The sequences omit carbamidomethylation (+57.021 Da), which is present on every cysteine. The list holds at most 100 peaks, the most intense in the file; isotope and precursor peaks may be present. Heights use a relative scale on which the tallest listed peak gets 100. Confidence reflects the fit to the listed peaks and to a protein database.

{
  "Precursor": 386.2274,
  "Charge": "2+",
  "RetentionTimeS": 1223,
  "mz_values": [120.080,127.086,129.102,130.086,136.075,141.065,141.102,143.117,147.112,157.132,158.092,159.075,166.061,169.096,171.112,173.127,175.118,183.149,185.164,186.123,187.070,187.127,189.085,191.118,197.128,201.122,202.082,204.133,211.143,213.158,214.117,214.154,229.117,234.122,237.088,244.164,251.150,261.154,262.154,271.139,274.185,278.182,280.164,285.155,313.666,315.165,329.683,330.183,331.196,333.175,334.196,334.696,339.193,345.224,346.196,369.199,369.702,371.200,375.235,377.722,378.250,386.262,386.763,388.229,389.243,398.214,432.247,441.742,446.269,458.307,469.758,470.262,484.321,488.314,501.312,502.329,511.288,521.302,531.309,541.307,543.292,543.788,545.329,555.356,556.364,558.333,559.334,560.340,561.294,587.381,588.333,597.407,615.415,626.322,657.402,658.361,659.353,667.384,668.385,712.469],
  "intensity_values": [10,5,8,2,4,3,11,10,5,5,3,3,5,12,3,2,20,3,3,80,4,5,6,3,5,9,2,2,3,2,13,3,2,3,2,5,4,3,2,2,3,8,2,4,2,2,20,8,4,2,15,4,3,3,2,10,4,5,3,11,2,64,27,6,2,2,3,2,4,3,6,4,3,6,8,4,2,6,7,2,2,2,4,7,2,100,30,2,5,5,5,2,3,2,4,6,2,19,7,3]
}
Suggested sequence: NVGLNVR
Confidence: 0.99
Modified residues: none | Chemical formula: C32H58N12O10 | Calculated mass: 770.4399 Da | Mass error: +0.5 ppm | Share of listed intensity explained: 38% | Bonds covered: 6 of 6 | Protein: WD repeat-containing protein fzy-1 (fzy-1, Q09373) | Residues: 501-507 | Observed mass: 770.440 Da | Residues the ladder does not order: none
Ions assigned: 158.092 -> y1-NH3, 175.118 -> y1, 186.123 -> a2, 187.127 -> a2 13C, 214.117 -> b2, 271.139 -> b3, 274.185 -> y2, 285.155 -> internal-GLN, 371.200 -> y3-NH3, 388.229 -> y3, 501.312 -> y4, 541.307 -> y5-NH3, 558.333 -> y5, 559.334 -> y5 13C, 560.340 -> y5 13C2, 657.402 -> y6

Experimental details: The analysed material came from Caenorhabditis elegans. Conditions of this sample: material: embryos; treatment: heat stress (26 °C); extract: GFP-Trap immunoprecipitation. Proteolysis was carried out with trypsin. The fragmentation method was HCD, and the measurements were made on Orbitrap Exploris 480.